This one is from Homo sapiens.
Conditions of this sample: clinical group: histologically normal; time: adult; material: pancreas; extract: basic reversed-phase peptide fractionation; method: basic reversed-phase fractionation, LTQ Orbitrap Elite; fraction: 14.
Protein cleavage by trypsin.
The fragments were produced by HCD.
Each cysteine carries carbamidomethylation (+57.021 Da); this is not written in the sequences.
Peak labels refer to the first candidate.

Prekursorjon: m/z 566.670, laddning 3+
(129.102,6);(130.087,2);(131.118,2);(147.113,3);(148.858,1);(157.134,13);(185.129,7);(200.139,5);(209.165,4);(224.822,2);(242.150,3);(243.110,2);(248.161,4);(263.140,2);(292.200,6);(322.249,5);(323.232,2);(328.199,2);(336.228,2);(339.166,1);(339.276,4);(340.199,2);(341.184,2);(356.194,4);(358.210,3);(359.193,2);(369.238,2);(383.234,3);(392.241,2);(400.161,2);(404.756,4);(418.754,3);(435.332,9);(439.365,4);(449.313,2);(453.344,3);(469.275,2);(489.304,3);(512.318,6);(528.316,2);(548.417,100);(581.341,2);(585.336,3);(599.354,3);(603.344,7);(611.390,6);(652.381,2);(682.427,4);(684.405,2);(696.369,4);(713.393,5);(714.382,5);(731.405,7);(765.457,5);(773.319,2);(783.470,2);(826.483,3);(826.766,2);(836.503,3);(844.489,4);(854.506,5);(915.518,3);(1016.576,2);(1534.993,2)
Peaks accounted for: 147.11 y1 +K; 248.16 y2 +T; 489.30 y4 +LQ; 603.34 y5 +N; 731.41 y6 +Q; 844.49 y7 +L; 915.52 y8 +A; 1016.58 y9 +T; 185.13 b2 +AL; 512.32 b5 +AKQ; 611.39 b6 +V; 682.43 b7 +A; 783.47 b8 +T; 392.24 b8^2+; 854.51 b9 +A; 129.10 y1-H2O; 130.09 y1-NH3; 358.21 y3-H2O; 359.19 y3-NH3; 585.34 y5-H2O; 713.39 y6-H2O; 714.38 y6-NH3; 826.48 y7-H2O; 765.46 b8-H2O; 383.23 b8-H2O^2+; 836.50 b9-H2O; 418.75 b9-H2O^2+; 157.13 a2; 328.20 int AKQ; 356.19 int LQN; 469.28 int LQNL
Best match: ALAKQVATALQNLQTK
Estimated probability: 99%
PTMs: none; Formula: C74H132N22O23; Calculated mass: 1696.9836 Da; Matched intensity: 41%; Protein match: Vinculin (VCL, P18206); Position in protein: 461-476